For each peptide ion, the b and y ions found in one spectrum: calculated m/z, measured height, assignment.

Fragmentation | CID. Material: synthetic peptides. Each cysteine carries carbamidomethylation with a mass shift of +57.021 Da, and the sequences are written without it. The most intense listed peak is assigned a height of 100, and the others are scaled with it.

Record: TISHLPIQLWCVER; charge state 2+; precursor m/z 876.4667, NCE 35
403.230	3	y3
439.230	5	b4
552.314	21	b5
563.261	3	y4
657.355	3	y10^2
725.885	5	y11^2
749.340	8	y5
762.451	1	b7
769.401	15	y12^2
862.424	3	y6
990.483	4	y7
1003.594	3	b9
1189.673	1	b10
1200.619	100	y9
1313.703	12	y10
1577.814	3	b13

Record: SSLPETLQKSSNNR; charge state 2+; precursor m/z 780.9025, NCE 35
490.237	7	y4
524.281	7	y9^2
577.269	20	y5
615.298	1	b6
637.328	100	y11^2
693.847	18	b13^2
705.364	13	y6
728.383	3	b7
737.386	3	y13^2
833.422	15	y7
856.441	1	b8
946.506	9	y8
984.536	1	b9
1047.554	9	y9
1071.568	3	b10
1176.597	3	y10
1273.650	18	y11
1386.686	2	b13

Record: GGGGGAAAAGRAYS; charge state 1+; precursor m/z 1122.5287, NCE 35
428.189	3	b7
496.251	2	y4
499.226	5	b8
553.273	6	y5
570.263	6	b9
624.310	6	y6
627.284	3	b10
695.347	10	y7
766.384	23	y8
783.386	53	b11
837.421	23	y9
854.423	22	b12
894.443	7	y10
951.464	12	y11
1008.486	22	y12
1017.486	100	b13
1065.507	4	y13

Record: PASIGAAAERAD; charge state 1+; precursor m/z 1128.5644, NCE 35
361.183	13	y3
497.272	5	b6
561.263	5	y5
568.309	5	b7
632.300	8	y6
639.346	5	b8
703.337	3	y7
760.358	11	y8
768.389	8	b9
873.442	11	y9
924.490	100	b10
960.474	24	y10
995.527	92	b11
1031.512	8	y11

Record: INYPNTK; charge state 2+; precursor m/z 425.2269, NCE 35
228.134	42	b2
311.663	2	y5^2
362.203	1	y3
368.685	1	y6^2
391.198	18	b3
459.256	36	y4
622.320	100	y5
736.362	20	y6

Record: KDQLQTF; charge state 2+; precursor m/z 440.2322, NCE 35
166.086	62	y1
267.134	94	y2
357.693	38	b6^2
372.188	12	b3
395.193	38	y3
485.272	25	b4
508.277	12	y4
613.330	100	b5
714.378	81	b6
751.362	6	y6

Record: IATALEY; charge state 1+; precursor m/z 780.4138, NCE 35
286.176	4	b3
311.124	4	y2
357.213	19	b4
424.208	10	y3
470.297	38	b5
495.245	3	y4
596.293	14	y5
599.340	100	b6

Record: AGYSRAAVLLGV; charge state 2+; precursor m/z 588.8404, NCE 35
175.108	3	y2
288.192	19	y3
388.706	2	b8^2
401.276	38	y4
443.279	1	y9^2
445.248	44	b9^2
500.344	15	y5
501.790	100	b10^2
524.811	3	y10^2
530.301	90	b11^2
535.262	6	b5
553.322	3	y11^2
571.381	9	y6
606.299	4	b6
642.419	2	y7
677.337	23	b7
776.405	86	b8
798.520	2	y8
885.552	2	y9
889.489	86	b9
1002.573	25	b10
1059.595	5	b11

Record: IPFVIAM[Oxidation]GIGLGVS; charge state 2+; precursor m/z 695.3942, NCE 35
262.140	7	y3
432.245	21	y5
570.365	21	b5
602.351	14	y7
641.402	14	b6
749.386	7	y8
788.438	14	b7
820.423	29	y9
958.543	71	b9
1015.565	21	b10
1128.649	57	b11
1185.670	100	b12

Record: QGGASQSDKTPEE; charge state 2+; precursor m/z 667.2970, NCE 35
314.146	3	b4
374.156	100	y3
401.178	4	b5
467.212	3	y8^2
475.203	28	y4
480.723	1	b10^2
510.728	7	y9^2
529.237	3	b6
593.770	35	b12^2
603.298	22	y5
718.325	6	y6
731.295	3	b8
805.357	43	y7
859.390	6	b9
933.416	4	y8
960.438	42	b10
1020.448	12	y9
1148.507	7	y11
1186.533	1	b12
1205.528	1	y12

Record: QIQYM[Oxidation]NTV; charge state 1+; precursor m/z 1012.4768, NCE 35
370.208	14	b3
480.212	24	y4
533.272	14	b4
643.276	76	y5
680.307	38	b5
771.334	100	y6
794.350	41	b6
884.418	3	y7
895.398	86	b7